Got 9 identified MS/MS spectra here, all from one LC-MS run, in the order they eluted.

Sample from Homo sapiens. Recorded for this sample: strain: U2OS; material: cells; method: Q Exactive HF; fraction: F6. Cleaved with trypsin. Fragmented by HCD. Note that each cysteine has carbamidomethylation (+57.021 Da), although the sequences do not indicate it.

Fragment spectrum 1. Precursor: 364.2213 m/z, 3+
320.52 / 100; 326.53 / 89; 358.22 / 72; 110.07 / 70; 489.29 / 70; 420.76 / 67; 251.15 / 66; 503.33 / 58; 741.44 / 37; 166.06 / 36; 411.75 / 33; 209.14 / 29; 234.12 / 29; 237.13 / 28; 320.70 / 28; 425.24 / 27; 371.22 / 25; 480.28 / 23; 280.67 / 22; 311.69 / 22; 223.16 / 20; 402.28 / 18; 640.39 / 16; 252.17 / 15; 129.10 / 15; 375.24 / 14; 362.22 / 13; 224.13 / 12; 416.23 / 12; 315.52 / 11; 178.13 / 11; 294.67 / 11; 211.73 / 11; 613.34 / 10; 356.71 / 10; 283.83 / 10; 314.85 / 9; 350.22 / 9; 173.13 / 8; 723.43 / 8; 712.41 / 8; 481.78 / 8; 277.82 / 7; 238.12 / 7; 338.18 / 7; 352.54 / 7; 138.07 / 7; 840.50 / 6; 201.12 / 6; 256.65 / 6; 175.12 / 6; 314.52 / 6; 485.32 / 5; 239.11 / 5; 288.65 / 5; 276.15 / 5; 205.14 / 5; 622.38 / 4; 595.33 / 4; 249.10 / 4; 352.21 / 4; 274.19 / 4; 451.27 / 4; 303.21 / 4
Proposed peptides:
- LHVTHTVRK 0.99
Theoretical neutral mass: 1089.6407 Da | From protein: Structure-specific endonuclease subunit MUS81 (MUS81, Q96NY9) | Neutral mass: 1089.642 Da | Order not fixed by the main ion series: R8-K9
Ion assignments:
  110.07 imm H
  129.10 y1-H2O
  173.13 VT-CO internal
  201.12 VT internal
  209.14 HV-CO internal
  223.16 a2
  237.13 HV internal
  239.11 TH internal
  251.15 b2
  252.17 y4²⁺
  294.67 b5²⁺
  303.21 y2
  311.69 y5-H2O²⁺
  320.70 y5²⁺
  326.53 y8³⁺
  338.18 HVT internal
  350.22 b3
  358.22 parent-H2O³⁺
  362.22 y6-H2O²⁺
  371.22 y6²⁺
  402.28 y3
  411.75 y7-H2O²⁺
  420.76 y7²⁺
  451.27 b4
  480.28 y8-H2O²⁺
  485.32 y4-H2O
  489.29 y8²⁺
  503.33 y4
  622.38 y5-H2O
  640.39 y5
  723.43 y6-H2O
  741.44 y6
  840.50 y7

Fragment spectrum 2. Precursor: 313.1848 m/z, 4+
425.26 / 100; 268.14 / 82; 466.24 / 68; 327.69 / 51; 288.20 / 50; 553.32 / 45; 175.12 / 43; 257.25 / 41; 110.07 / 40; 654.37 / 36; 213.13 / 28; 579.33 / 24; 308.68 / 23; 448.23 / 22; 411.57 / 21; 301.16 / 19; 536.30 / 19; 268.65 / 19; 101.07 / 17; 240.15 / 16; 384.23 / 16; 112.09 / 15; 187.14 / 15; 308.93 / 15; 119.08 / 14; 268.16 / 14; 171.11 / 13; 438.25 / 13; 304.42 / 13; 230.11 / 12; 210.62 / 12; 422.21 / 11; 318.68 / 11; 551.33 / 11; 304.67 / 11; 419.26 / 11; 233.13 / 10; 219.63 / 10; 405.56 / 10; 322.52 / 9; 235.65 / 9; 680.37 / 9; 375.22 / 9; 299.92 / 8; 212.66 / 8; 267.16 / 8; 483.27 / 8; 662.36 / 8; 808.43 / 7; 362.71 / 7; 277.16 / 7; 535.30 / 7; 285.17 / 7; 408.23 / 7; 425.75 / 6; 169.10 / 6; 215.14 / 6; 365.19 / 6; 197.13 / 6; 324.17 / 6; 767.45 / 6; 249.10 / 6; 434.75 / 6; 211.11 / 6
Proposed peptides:
- QRPTLTQHLR 0.99
Theoretical neutral mass: 1248.7051 Da | From protein: Myeloid zinc finger 1 (MZF1, P28698) | Neutral mass: 1248.710 Da | Order not fixed by the main ion series: Q1-R2
Ion assignments:
  101.07 a1
  110.07 imm H
  112.09 imm R-NH3
  175.12 y1
  187.14 TL-CO internal
  197.13 TL-H2O internal
  213.13 y3²⁺
  215.14 TL internal
  230.11 TQ internal
  233.13 b4-H2O²⁺
  268.14 b2-NH3
  268.65 y4-NH3²⁺
  277.16 y4²⁺
  285.17 b2
  288.20 y2
  308.68 parent-H2O⁴⁺
  308.93 parent-NH3⁴⁺
  318.68 y5-H2O²⁺
  322.52 y8³⁺
  327.69 y5²⁺
  365.19 b3-NH3
  375.22 y6-H2O²⁺
  384.23 y6²⁺
  408.23 y3-NH3
  425.26 y3
  425.75 y7-H2O²⁺
  434.75 y7²⁺
  466.24 b4-NH3
  483.27 b4
  536.30 y4-NH3
  553.32 y4
  579.33 b5-NH3
  654.37 y5
  680.37 b6-NH3
  767.45 y6
  808.43 b7-NH3

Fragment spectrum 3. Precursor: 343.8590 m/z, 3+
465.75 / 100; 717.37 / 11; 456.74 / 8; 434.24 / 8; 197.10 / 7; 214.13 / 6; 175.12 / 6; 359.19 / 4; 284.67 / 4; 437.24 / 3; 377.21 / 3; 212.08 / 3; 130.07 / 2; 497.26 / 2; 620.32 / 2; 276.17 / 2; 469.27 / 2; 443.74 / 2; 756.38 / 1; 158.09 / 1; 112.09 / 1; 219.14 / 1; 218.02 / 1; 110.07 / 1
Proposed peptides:
- VGRPWGTTR 0.99
Theoretical neutral mass: 1028.5516 Da | From protein: AP-4 complex accessory subunit RUSC2 (RUSC2, Q8N2Y8) | Neutral mass: 1028.555 Da | Order not fixed by the main ion series: none
Ion assignments:
  112.09 imm R-NH3
  158.09 y1-NH3
  175.12 y1
  214.13 GR internal
  276.17 y2
  359.19 y6²⁺
  377.21 y3
  434.24 y4
  437.24 y7²⁺
  456.74 y8-H2O²⁺
  465.75 y8²⁺
  497.26 GRPW internal
  620.32 y5
  717.37 y6

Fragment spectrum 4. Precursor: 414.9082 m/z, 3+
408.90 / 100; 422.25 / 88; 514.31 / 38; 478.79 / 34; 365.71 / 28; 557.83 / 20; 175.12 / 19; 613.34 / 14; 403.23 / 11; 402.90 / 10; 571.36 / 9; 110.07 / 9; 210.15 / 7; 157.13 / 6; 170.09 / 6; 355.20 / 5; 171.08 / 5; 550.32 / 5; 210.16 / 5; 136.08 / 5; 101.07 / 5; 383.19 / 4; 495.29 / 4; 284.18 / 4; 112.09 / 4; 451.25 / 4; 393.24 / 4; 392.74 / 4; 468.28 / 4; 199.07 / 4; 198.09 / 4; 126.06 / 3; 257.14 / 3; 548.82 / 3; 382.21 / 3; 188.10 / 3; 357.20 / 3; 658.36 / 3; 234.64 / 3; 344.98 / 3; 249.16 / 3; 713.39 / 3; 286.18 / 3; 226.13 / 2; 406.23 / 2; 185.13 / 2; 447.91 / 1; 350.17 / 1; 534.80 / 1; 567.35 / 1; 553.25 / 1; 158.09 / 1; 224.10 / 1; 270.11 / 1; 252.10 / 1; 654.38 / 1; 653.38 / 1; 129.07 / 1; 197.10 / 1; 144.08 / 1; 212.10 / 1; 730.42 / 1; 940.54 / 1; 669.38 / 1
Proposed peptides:
- QSAILYVHRR 0.99
Theoretical neutral mass: 1241.6993 Da | From protein: Zinc finger protein 721 (ZNF721, Q8TF20) | Neutral mass: 1241.703 Da | Order not fixed by the main ion series: H8-R9
Ion assignments:
  101.07 a1
  110.07 imm H
  112.09 imm R-NH3
  136.08 imm Y
  157.13 AI-CO internal
  158.09 y1-NH3
  175.12 y1
  185.13 AI internal
  188.10 a2
  198.09 b2-H2O
  199.07 b2-NH3
  226.13 y3-NH3²⁺
  234.64 y3²⁺
  270.11 b3-NH3
  284.18 y4²⁺
  357.20 y5-NH3²⁺
  365.71 y5²⁺
  382.21 b4-H2O
  383.19 b4-NH3
  408.90 parent-H2O³⁺
  422.25 y6²⁺
  451.25 y3-NH3
  468.28 y3
  478.79 y7²⁺
  495.29 b5-H2O
  514.31 y8²⁺
  534.80 b9²⁺
  548.82 y9-H2O²⁺
  550.32 y4-NH3
  557.83 y9²⁺
  567.35 y4
  658.36 b6-H2O
  713.39 y5-NH3
  730.42 y5

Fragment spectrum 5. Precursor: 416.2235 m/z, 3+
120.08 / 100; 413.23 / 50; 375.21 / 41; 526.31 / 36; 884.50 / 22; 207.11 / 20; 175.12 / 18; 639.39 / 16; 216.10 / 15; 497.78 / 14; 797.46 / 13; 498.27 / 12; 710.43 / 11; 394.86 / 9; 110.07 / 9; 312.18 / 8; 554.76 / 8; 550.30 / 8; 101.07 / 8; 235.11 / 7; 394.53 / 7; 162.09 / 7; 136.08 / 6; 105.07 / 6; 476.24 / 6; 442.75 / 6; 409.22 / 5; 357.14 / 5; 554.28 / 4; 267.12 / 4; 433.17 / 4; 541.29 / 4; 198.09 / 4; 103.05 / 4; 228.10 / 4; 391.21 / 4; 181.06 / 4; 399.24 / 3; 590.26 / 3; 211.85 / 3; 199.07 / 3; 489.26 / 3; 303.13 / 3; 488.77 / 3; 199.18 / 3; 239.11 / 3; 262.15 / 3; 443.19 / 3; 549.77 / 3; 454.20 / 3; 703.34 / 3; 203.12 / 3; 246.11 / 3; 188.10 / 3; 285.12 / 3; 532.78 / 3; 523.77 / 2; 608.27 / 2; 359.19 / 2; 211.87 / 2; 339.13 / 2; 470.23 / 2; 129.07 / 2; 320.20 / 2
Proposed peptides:
- FSQSSALITHR 0.99
Theoretical neutral mass: 1245.6466 Da | From protein: Zinc finger and SCAN domain-containing protein 2 (ZSCAN2, Q7Z7L9) | Neutral mass: 1245.649 Da | Order not fixed by the main ion series: none
Ion assignments:
  101.07 imm Q
  110.07 imm H
  120.08 imm F
  175.12 y1
  188.10 SQ-CO internal
  198.09 SQ-H2O internal
  216.10 SQ internal
  228.10 SSA-H2O internal
  235.11 b2
  239.11 TH internal
  246.11 SSA internal
  285.12 SQS-H2O internal
  303.13 SQS internal
  312.18 y2
  320.20 y5²⁺
  359.19 SSAL internal
  399.24 y7²⁺
  413.23 y3
  433.17 b4-NH3
  442.75 y8²⁺
  497.78 y9-H2O²⁺
  498.27 y9-NH3²⁺
  526.31 y4
  541.29 y10-H2O²⁺
  550.30 y10²⁺
  590.26 b6-H2O
  608.27 b6
  639.39 y5
  703.34 b7-H2O
  710.43 y6
  797.46 y7
  884.50 y8

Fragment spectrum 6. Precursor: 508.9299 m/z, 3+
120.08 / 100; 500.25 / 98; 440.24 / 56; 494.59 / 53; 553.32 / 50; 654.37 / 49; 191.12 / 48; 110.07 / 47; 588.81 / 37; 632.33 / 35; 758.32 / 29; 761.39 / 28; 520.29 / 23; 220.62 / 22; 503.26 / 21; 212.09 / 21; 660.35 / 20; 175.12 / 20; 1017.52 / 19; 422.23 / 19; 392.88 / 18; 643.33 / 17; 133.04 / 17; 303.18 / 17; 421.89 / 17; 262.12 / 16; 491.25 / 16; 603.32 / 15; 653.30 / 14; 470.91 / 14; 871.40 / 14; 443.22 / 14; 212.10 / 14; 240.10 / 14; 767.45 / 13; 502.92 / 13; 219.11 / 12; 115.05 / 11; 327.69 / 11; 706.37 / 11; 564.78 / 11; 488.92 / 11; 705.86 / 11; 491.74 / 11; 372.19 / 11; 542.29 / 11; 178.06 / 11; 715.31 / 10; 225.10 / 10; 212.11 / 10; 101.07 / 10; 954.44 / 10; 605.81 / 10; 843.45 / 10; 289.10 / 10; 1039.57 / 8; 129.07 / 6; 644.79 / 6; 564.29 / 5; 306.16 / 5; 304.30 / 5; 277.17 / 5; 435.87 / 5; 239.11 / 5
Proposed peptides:
- [+43.0058]-AFSHGSQLTLHQR 0.99
Theoretical neutral mass: 1523.7593 Da | From protein: Zinc finger protein 420 (ZNF420, Q8TAQ5) | Neutral mass: 1523.768 Da | Order not fixed by the main ion series: G5-Q7
Ion assignments:
  101.07 imm Q
  110.07 imm H
  115.05 b1
  120.08 imm F
  175.12 y1
  220.62 y3²⁺
  225.10 SH internal
  262.12 b2
  277.17 y4²⁺
  303.18 y2
  327.69 y5²⁺
  392.88 y10³⁺
  421.89 y11³⁺
  422.23 y3-H2O
  440.24 y3
  470.91 y12³⁺
  502.92 parent-H2O³⁺
  503.26 parent-NH3³⁺
  520.29 y9²⁺
  553.32 y4
  588.81 y10²⁺
  632.33 y11²⁺
  654.37 y5
  705.86 y12²⁺
  706.37 y12²⁺ 13C
  758.32 b7
  767.45 y6
  871.40 b8
  954.44 b9-H2O
  1039.57 y9
Likely interfering peptide: AFCQSSSLTVHMR/3 at m/z 508.58, with b2 219.11, y2 306.16, y3 443.22, y4 542.29, y5 643.33, y7 843.45, y9 1017.52

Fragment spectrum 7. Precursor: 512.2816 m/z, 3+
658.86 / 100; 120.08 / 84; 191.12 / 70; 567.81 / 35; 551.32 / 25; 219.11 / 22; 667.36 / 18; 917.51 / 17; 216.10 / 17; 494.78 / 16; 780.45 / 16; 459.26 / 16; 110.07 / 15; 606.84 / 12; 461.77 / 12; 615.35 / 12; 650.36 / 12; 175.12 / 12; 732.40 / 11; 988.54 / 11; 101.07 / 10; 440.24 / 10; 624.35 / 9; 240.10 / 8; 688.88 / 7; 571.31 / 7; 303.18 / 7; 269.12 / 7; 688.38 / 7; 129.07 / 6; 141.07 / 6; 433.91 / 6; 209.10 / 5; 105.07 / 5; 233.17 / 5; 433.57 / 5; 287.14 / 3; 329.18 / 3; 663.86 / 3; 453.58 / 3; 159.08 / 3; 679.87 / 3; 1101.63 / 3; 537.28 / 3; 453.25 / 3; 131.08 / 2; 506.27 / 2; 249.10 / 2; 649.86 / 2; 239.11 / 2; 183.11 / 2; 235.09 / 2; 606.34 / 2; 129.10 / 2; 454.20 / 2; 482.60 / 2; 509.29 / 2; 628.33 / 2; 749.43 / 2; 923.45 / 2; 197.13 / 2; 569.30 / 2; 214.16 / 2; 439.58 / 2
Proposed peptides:
- AFSQIAHLVQHQR 0.99
Theoretical neutral mass: 1533.8164 Da | From protein: Zinc finger protein 470 (ZNF470, Q6ECI4) | Neutral mass: 1533.823 Da | Order not fixed by the main ion series: V9-Q10
Ion assignments:
  101.07 imm Q
  110.07 imm H
  120.08 imm F
  175.12 y1
  191.12 a2
  209.10 AH internal
  216.10 SQ internal
  219.11 b2
  303.18 y2
  329.18 SQI internal
  439.58 y11³⁺
  440.24 y3
  459.26 y7²⁺
  494.78 y8²⁺
  506.27 parent-H2O³⁺
  551.32 y9²⁺
  606.84 y10-NH3²⁺
  615.35 y10²⁺
  649.86 y11-H2O²⁺
  658.86 y11²⁺
  667.36 y5
  732.40 y12²⁺
  780.45 y6
  917.51 y7
  988.54 y8
  1101.63 y9

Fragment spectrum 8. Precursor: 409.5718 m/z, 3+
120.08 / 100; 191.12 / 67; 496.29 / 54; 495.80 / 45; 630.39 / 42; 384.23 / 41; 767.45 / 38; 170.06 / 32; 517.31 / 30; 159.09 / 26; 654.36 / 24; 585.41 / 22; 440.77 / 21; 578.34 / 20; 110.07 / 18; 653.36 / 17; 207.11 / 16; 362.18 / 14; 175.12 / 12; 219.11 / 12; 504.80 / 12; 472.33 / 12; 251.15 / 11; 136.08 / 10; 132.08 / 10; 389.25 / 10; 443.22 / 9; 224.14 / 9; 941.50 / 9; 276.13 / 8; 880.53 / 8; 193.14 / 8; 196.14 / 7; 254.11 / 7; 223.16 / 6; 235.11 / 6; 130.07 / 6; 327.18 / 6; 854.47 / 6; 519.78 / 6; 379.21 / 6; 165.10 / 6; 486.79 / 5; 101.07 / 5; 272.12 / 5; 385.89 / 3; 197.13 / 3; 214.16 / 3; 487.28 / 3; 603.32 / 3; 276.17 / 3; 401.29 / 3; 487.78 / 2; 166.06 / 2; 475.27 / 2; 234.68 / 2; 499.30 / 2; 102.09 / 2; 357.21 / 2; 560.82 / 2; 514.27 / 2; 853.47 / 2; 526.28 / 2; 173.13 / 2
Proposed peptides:
- AFQLHIQLTR 0.99
Theoretical neutral mass: 1225.6931 Da | From protein: Zinc finger protein 780B (ZNF780B, Q9Y6R6) | Neutral mass: 1225.694 Da | Order not fixed by the main ion series: none
Ion assignments:
  101.07 imm Q
  110.07 imm H
  120.08 imm F
  175.12 y1
  191.12 a2
  219.11 b2
  223.16 LH-CO internal
  251.15 LH internal
  276.13 FQ internal
  276.17 y2
  379.21 QLH internal
  384.23 y6²⁺
  385.89 y9³⁺
  389.25 y3
  440.77 y7²⁺
  495.80 y8-H2O²⁺
  496.29 y8-NH3²⁺
  499.30 y4-H2O
  504.80 y8²⁺
  517.31 y4
  526.28 FQLH internal
  578.34 y9²⁺
  630.39 y5
  767.45 y6
  880.53 y7

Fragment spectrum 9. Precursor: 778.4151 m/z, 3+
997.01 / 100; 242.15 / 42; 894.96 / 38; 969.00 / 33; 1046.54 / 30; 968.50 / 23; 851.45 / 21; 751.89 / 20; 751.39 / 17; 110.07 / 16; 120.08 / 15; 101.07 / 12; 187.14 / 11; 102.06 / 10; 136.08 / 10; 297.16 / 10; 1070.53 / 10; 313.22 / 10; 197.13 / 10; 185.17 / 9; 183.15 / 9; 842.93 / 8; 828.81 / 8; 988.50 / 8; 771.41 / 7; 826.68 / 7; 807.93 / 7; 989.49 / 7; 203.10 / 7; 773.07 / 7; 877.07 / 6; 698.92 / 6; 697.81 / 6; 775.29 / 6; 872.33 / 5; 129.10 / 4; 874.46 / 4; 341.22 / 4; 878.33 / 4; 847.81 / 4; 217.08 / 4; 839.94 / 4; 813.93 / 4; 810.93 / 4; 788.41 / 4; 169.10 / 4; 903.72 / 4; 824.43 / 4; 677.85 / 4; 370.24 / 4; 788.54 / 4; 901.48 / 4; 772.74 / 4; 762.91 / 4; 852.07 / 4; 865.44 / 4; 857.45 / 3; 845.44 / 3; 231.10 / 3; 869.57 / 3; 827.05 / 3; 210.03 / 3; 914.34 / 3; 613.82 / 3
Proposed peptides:
- GALVGFSSLFQRPPISSWGGNR 0.90
Theoretical neutral mass: 2332.2076 Da | From protein: Zinc finger protein 589 (ZNF589, Q86UQ0) | Neutral mass: 2332.223 Da | Order not fixed by the main ion series: G1-L3, P13-R22
Ion assignments:
  101.07 a2
  120.08 imm F
  242.15 b3
  313.22 a4
  341.22 b4
  613.82 y11²⁺
  677.85 y12²⁺
  751.39 y13²⁺
  751.89 y13²⁺ 13C
  772.74 parent-NH3³⁺
  773.07 parent-NH3³⁺ 13C
  807.93 y14²⁺
  842.93 y15-NH3²⁺
  851.45 y15²⁺
  894.96 y16²⁺
  968.50 y17²⁺
  969.00 y17²⁺ 13C
  988.50 y18-NH3²⁺
  997.01 y18²⁺
  1046.54 y19²⁺
  1070.53 y10